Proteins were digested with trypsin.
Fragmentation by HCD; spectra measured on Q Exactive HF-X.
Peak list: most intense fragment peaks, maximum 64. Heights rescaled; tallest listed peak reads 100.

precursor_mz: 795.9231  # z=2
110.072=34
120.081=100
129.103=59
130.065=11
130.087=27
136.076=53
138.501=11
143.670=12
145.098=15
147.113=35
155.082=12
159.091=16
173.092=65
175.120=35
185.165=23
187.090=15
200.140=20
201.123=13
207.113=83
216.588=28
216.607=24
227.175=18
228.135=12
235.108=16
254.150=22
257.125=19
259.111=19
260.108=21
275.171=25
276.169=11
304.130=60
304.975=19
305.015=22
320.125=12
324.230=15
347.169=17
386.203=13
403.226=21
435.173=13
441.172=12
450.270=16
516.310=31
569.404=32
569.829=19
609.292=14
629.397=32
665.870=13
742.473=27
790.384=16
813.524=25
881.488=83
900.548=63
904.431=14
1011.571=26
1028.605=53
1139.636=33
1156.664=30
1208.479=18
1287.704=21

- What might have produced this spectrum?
  * TAMMQQSALLLQGAK (99%)

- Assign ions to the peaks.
  b2 (173.09), y9 (900.55), b3 (304.13), y1-H2O (129.10), y10 (1028.61), y1 (147.11), y11-NH3 (1139.64), y6 (629.40), y5 (516.31), y11 (1156.66), y1-NH3 (130.09), y7 (742.47), y10-NH3 (1011.57), y3 (275.17), y8 (813.52), y12 (1287.70), MQ internal (260.11), y4 (403.23), y2-H2O (200.14), y11-H2O++ (569.83), QQ internal (257.13), LL internal (227.18), a2 (145.10), y4-NH3 (386.20), b4 (435.17), y2-NH3 (201.12), b2-H2O (155.08)

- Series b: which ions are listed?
  b2, b3 and b4.

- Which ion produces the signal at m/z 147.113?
  The ion y1 accounts for m/z 147.113: the last residue (K), charge 1+.